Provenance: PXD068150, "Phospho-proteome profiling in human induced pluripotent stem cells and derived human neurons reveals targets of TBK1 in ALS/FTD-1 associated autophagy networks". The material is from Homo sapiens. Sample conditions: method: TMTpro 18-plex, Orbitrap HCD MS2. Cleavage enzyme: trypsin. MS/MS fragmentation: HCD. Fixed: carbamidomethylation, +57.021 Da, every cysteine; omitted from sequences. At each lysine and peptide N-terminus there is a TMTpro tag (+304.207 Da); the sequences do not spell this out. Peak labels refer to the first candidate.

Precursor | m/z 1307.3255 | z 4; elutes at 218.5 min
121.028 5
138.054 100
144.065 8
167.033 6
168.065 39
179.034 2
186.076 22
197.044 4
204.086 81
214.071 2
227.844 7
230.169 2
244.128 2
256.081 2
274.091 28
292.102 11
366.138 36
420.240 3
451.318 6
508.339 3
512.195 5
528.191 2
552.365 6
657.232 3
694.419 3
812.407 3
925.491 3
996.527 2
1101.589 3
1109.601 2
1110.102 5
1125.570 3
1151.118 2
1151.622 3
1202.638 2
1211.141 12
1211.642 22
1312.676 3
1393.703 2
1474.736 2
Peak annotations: 451.318 y1, 552.365 y2, 420.240 b1, 812.407 b5, 925.491 b6, 996.527 b7, 1125.570 b8, 138.054 HexNAc fragment oxonium, 144.065 HexNAc fragment oxonium, 168.065 HexNAc-2H2O oxonium, 186.076 HexNAc-H2O oxonium, 204.086 HexNAc oxonium, 274.091 NeuAc-H2O oxonium, 292.102 NeuAc oxonium, 366.138 HexHexNAc oxonium, 512.195 HexHexNAcFuc oxonium, 528.191 Hex2HexNAc oxonium, 657.232 HexHexNAcNeuAc oxonium, 1109.601 Y0++, 1211.141 Y1++, 1312.676 Y2++, 1393.703 Y3++, 1474.736 Y4++, 1110.102 Y0++ iso1, 1211.642 Y1++ iso1
Proposed peptide: DASSFLAEWQN[+3007.0580]ITK picked at isotope +1
Estimated probability: 90%
Runners-up: none
Molecular formula: C203[13C]14H344N28[15N]4O113 | Intensity explained: 90% | Precursor neutral mass: 5225.273 Da (M+1 peak) | Order taken from the database: A2-F5, W9-I12